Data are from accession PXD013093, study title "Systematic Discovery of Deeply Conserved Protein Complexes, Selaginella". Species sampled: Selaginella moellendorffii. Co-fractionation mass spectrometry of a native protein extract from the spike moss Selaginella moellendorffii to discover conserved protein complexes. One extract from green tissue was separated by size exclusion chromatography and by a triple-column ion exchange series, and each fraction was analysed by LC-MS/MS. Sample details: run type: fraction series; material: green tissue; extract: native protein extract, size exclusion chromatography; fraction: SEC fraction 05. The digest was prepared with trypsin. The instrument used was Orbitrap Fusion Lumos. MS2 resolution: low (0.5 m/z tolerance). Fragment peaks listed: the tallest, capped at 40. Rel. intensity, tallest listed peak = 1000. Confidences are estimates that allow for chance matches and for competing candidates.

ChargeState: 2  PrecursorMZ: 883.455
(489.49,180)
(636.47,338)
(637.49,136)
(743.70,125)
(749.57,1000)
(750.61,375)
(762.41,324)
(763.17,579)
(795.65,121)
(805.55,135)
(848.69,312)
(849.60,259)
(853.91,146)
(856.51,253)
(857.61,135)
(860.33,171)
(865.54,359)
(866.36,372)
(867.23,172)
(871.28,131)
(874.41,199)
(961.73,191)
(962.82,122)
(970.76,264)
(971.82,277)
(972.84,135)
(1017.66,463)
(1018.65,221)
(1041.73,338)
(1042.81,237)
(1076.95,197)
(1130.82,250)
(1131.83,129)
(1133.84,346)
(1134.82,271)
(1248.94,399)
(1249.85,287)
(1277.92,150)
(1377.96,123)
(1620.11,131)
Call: LEFQDGDLVLFNEVK, probability 99%
Neutral mass: 1764.895 Da
Explained peaks:
489.49,y_4+
636.47,y_5+
637.49,y_5+ iso1
749.57,y_6+
750.61,y_6+ iso1
762.41,y_13++
805.55,b_7+
848.69,y_7+
961.73,y_8+
962.82,y_8+ iso1
1017.66,b_9+
1018.65,b_9+ iso1
1076.95,y_9+
1130.82,b_10+
1131.83,b_10+ iso1
1133.84,y_10+
1134.82,y_10+ iso1
1248.94,y_11+
1249.85,y_11+ iso1
1277.92,b_11+
1620.11,b_14+